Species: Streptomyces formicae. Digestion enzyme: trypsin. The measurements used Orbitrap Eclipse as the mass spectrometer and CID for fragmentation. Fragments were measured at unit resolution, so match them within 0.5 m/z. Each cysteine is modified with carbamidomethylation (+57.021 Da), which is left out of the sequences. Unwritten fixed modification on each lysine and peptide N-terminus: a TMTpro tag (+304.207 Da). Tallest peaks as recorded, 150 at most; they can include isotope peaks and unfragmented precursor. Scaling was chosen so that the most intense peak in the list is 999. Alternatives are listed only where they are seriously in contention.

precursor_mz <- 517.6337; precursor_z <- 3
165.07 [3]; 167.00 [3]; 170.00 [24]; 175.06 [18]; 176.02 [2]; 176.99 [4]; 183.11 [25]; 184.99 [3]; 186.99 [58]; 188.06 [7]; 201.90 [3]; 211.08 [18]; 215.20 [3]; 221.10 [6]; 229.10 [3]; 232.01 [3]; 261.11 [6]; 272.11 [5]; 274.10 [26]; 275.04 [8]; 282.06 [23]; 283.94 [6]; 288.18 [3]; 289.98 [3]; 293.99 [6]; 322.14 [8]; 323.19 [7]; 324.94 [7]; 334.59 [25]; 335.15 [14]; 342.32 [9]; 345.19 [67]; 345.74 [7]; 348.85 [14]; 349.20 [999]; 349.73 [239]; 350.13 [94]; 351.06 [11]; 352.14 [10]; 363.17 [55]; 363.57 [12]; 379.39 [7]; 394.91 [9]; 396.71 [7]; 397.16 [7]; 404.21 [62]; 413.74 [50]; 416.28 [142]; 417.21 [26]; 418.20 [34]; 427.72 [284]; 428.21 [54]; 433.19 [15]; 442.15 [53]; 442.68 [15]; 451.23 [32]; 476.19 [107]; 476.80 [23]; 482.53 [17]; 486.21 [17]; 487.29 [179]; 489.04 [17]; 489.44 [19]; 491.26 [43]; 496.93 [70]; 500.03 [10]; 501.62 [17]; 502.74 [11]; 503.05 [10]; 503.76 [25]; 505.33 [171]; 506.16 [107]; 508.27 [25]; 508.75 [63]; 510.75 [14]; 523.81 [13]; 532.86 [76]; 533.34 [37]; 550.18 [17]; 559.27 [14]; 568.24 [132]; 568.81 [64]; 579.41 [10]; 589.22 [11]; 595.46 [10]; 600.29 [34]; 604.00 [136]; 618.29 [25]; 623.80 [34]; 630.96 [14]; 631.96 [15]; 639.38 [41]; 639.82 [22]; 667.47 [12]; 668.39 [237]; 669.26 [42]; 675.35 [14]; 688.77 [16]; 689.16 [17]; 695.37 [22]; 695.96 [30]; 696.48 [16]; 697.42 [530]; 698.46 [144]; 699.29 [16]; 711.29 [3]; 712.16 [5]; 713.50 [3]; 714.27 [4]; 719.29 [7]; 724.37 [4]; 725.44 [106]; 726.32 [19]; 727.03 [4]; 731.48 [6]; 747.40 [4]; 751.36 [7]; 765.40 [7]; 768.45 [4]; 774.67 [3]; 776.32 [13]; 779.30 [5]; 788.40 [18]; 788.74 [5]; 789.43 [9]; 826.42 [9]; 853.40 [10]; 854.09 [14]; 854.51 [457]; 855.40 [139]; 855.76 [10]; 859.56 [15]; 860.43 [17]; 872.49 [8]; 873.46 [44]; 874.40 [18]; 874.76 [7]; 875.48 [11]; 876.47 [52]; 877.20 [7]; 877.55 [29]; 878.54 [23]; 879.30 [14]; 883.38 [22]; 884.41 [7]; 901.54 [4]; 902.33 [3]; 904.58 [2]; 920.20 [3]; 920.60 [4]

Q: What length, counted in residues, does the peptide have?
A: Residues: 12.

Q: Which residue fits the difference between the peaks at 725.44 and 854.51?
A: The difference is 129.07, which corresponds to glutamate (E), residue mass 129.04.

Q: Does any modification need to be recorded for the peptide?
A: No, none.

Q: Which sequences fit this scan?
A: TVYGEPLAAAVR (99%)

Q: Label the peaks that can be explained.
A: 274.10 y(2) | 345.19 y(3) | 349.20 y(7) 2+ | 413.74 y(8) 2+ | 416.28 y(4) | 417.21 y(4) isotope | 427.72 b(5) 2+ | 476.19 b(6) 2+ | 487.29 y(5) | 505.33 b(2) | 532.86 b(7) 2+ | 568.24 b(8) 2+ | 600.29 y(6) | 604.00 b(9) 2+ | 639.38 b(10) 2+ | 668.39 b(3) | 669.26 b(3) isotope | 697.42 y(7) | 698.46 y(7) isotope | 725.44 b(4) | 726.32 b(4) isotope | 854.51 b(5) | 855.40 b(5) isotope

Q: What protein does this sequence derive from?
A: Beta-glucosidase (KY5_2472c, A0A291Q6S7), residues 263 to 274.

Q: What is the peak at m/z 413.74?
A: m/z 413.74 is due to y(8) 2+, that is, the last 8 residues (EPLAAAVR), charge 2+.

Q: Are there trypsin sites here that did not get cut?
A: Count: 0.

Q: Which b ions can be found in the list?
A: b2, b3, b4, b5, b6, b7, b8, b9 and b10.